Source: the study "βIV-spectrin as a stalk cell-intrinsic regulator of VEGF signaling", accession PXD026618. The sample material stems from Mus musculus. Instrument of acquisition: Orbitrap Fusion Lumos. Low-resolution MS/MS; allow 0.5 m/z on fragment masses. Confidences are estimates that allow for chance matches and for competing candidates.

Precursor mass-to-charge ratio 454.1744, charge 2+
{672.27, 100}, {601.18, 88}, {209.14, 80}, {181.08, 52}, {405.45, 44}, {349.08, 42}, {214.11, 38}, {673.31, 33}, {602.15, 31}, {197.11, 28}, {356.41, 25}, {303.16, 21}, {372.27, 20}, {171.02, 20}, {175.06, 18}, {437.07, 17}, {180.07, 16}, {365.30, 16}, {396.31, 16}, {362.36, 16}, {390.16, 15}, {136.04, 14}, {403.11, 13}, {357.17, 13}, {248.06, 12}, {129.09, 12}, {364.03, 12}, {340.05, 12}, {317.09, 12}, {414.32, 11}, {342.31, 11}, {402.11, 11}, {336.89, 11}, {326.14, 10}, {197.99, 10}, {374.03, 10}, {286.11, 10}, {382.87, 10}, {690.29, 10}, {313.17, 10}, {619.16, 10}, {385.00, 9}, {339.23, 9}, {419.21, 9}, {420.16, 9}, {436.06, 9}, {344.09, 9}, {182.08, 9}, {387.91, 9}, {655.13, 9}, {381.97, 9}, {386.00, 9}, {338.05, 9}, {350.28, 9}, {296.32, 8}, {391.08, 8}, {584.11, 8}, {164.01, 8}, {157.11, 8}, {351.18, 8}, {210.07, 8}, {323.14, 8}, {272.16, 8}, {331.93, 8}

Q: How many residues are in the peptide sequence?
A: 8 residues long.

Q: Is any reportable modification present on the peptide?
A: Yes, namely phosphorylation on S6.

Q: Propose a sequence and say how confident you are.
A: HAGGDS(+79.97)QR [99%]

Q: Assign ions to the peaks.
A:
- y7-H3PO4, 672.27
- y6-H3PO4, 601.18
- b2, 209.14
- a2, 181.08
- precursor-H3PO4++, 405.45
- y7-H3PO4 M+1, 673.31
- y6-H3PO4 M+1, 602.15
- y2, 303.16
- y3-H3PO4, 372.27
- y1, 175.06
- b3-H2O, 248.06
- y1-H2O, 157.11
- b4, 323.14